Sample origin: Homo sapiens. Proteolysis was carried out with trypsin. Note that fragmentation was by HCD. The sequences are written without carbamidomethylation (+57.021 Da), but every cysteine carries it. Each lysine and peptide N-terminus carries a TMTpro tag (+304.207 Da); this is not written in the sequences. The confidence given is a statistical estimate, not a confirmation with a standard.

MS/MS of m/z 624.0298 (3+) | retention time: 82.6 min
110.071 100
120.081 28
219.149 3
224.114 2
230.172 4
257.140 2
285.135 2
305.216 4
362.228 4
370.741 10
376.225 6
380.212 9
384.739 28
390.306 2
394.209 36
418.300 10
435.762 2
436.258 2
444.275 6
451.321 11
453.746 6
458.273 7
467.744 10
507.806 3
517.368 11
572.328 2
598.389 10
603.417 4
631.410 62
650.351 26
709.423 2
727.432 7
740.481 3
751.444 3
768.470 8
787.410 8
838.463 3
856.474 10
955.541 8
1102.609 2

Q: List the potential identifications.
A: LVNHFVEEFK, high, 99%

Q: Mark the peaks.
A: 110.07: imm. H, 631.41: b3, 120.08: imm. F, 384.74: b4++, 451.32: y1, 517.37: b2, 856.47: y4, 598.39: y2, 418.30: b1, 768.47: b4, 955.54: y5, 727.43: y3, 458.27: b5++, 376.23: b4-NH3++, 305.22: whole tag, 603.42: a3, 751.44: b4-NH3, 838.46: y4-H2O, 507.81: b6++, 572.33: b7++, 257.14: int HF-CO, 390.31: a1, 1102.61: y6, 285.14: int HF, 709.42: y3-H2O

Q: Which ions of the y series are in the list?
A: y1, y2, y3, y4, y5 and y6.

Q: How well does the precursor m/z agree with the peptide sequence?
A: Theory gives m/z 624.0288; the error is then +1.6 ppm.

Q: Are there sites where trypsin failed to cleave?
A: The peptide contains none.